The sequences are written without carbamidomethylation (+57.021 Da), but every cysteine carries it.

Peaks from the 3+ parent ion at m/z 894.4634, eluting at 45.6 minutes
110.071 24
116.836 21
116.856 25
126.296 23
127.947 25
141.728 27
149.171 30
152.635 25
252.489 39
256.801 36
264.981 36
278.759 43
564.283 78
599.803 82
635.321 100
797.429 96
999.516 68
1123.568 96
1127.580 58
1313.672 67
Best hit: SVLHPPGSGSHAAAVSVQTTPQNVPSR
Probability correct: 60%
Observed mass: 2680.368 Da
Explained peaks:
imm(H): 110.071
b12++: 564.283
b13++: 599.803
b14++: 635.321
y7: 797.429
y9: 999.516
y12: 1313.672

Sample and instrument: The sample was taken from Homo sapiens. Experimental condition: strain: HCCLM3; material: cells; treatment: ionizing irradiation; extract: CRTC2 pull-down, tryptic digest. Enzyme used for proteolysis: trypsin. Data were collected with HCD fragmentation on Orbitrap Eclipse.